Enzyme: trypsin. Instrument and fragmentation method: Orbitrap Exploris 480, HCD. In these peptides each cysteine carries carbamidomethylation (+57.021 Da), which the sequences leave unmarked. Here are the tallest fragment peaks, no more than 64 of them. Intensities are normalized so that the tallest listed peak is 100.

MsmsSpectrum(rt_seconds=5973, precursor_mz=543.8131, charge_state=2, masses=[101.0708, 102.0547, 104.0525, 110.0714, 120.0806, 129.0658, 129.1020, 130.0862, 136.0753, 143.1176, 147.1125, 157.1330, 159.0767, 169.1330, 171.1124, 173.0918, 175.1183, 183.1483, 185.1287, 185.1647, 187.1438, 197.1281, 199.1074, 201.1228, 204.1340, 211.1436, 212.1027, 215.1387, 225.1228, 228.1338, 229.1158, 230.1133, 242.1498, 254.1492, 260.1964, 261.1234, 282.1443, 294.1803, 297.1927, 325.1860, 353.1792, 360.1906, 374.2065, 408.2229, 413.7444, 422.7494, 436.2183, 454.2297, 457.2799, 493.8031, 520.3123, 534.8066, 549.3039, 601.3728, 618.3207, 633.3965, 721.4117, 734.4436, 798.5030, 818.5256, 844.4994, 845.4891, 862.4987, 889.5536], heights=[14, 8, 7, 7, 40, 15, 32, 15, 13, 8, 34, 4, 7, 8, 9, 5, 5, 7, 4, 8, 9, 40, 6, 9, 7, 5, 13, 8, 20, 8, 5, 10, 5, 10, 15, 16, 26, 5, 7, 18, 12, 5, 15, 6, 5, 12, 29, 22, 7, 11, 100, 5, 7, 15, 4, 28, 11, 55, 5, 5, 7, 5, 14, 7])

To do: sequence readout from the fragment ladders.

The neutral mass calculated from the precursor m/z 543.8131 and charge 2+ is 1085.612 Da.

y series, reading in from the C-terminus, initial value water plus a proton (19.018):
y1 147.1125: +128.0947 = K
y2 260.1964: +113.0839 = L/I
y4 520.3123: +260.1159 = a gap (could be L/I + M(+15.99), or P + Y, in either order)
y5 633.3965: +113.0842 = L/I
y6 734.4436: +101.0471 = T
y? 862.4987: +128.0551 = a gap (could be Q, or A + G, in either order)
From: last y ion; to: whole peptide (MH+); difference: 224.12 = an unread stretch

b series, read from the N-terminus, starting from a proton (1.007):
b? 225.1228: +224.1155 = an unread stretch
b? 282.1443: +57.0215 = G
b? 353.1792: +71.0349 = A
b? 454.2297: +101.0505 = T

These steps get as far as [gap 224.1155]GATL[gap 260.1159]LK, leaving the gaps open. I and L are not distinguished.

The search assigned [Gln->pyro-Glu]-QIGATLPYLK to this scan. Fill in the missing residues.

224.1155 Da is [Gln->pyro-Glu]-QI, whose residues add up to 224.116.
260.1159 Da is PY, whose residues add up to 260.116.
Calculated mass 1085.612 Da; observed 1085.612 Da.

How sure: 0.99
Annotation: {"101.0708": "immonium Q", "129.0658": "int GA", "129.1020": "y1-H2O", "130.0862": "y1-NH3", "136.0753": "immonium Y", "143.1176": "int IG-CO", "147.1125": "y1", "171.1124": "int IG", "173.0918": "int AT", "183.1483": "int LP-CO", "187.1438": "int TL-CO", "197.1281": "a2", "211.1436": "int LP", "212.1027": "int GAT-H2O", "215.1387": "int TL", "225.1228": "b2", "230.1133": "int GAT", "242.1498": "int IGA", "254.1492": "a3", "260.1964": "y2", "261.1234": "int PY", "282.1443": "b3", "325.1860": "a4", "353.1792": "b4", "374.2065": "int LPY", "422.7494": "y8-H2O++", "436.2183": "b5-H2O", "454.2297": "b5", "520.3123": "y4", "534.8066": "precursor-H2O++", "549.3039": "b6-H2O", "633.3965": "y5", "734.4436": "y6", "844.4994": "y8-H2O", "862.4987": "y8"}